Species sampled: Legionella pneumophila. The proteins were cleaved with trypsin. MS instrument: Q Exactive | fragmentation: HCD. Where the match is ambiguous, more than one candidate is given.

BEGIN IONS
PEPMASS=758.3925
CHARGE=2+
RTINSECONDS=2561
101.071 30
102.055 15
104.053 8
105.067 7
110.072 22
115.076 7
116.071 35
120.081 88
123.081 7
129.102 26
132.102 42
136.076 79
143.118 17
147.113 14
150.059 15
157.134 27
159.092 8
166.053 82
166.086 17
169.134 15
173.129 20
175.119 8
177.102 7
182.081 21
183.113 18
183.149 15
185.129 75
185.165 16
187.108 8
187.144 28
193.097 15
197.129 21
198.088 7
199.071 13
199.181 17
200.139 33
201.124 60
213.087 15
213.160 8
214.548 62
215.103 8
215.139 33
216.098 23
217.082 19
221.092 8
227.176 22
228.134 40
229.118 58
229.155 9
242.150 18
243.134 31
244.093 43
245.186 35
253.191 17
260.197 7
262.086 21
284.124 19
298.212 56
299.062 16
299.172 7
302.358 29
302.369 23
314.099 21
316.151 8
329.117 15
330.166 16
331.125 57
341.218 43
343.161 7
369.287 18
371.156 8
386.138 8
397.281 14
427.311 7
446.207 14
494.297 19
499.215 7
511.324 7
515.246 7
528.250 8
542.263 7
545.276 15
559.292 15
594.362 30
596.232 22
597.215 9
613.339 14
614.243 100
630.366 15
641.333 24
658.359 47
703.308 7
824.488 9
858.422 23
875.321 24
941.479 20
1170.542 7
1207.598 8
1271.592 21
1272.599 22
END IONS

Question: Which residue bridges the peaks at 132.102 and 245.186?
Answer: The spacing comes out at 113.084. That corresponds to leucine or isoleucine (L/I), residue mass 113.084.

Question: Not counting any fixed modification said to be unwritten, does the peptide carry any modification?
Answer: Yes, the peptide bears oxidation on M6.

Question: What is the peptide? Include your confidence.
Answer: {"LALVNM(ox)PDASQDLL": "99%"}

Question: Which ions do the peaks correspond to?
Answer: 132.102 = y1, 245.186 = y2, 858.422 = y8, 185.129 = b2, 298.212 = b3, 397.281 = b4, 511.324 = b5, 658.359 = b6, 941.479 = b9, 1271.592 = b12, 227.176 = y2-H2O, 494.297 = b5-NH3, 594.362 = b6-CH4SO, 641.333 = b6-NH3, 1207.598 = b12-CH4SO, 157.134 = a2, 369.287 = a4, 630.366 = a6, 101.071 = imm Q, 104.053 = imm M, 1272.599 = b12 isotope

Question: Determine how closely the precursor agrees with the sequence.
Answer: The error is +3.6 ppm relative to the theoretical m/z of 758.3898.

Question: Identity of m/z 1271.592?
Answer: m/z 1271.592 is identified as b12, representing the first 12 residues (LALVNMPDASQD), charge 1+.

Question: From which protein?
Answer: Spermidine synthase (JBJ86_09185, A0AAN5PH18), residues 582 to 595; number of other genes with the same peptide: 4.

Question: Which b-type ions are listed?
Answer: b2, b3, b4, b5, b6, b9 and b12.